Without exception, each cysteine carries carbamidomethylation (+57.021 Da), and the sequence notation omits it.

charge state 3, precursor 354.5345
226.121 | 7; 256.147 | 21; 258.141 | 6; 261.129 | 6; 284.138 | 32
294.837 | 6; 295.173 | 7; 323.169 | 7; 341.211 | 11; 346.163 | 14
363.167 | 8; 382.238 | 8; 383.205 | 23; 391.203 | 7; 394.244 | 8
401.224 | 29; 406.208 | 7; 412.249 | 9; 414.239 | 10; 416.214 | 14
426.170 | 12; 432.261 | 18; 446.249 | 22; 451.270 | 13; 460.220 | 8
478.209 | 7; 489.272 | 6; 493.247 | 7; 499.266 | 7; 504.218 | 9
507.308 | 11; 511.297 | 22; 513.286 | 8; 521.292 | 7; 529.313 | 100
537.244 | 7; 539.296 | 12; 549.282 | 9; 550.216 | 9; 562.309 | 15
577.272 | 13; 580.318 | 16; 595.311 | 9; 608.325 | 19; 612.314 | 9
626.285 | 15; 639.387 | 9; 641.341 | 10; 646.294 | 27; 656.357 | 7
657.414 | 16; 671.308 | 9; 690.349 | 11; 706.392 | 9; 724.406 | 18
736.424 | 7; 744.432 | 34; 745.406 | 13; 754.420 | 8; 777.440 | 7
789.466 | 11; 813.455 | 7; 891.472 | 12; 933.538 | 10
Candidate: GLM[Oxidation]SKPWVK
ID confidence: 95%
Mods: oxidation on M3
Error: +7.3 ppm
Backbone bonds with an ion: 5 of 8
Neutral mass: 1060.582 Da
Residues the ladder does not order: G1-L2, W7-K9
Annotation:
- 258.141: b5-H2O++
- 363.167: internal M[Oxidation]SK
- 383.205: internal PWV
- 414.239: y7-CH4SO++
- 432.261: y3
- 446.249: y7++
- 460.220: internal M[Oxidation]SKP
- 499.266: internal SKPW
- 529.313: y4
- 612.314: b6-H2O
- 657.414: y5
- 744.432: y6
- 891.472: y7

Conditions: For digestion, trypsin was used. Data were collected on timsTOF Pro.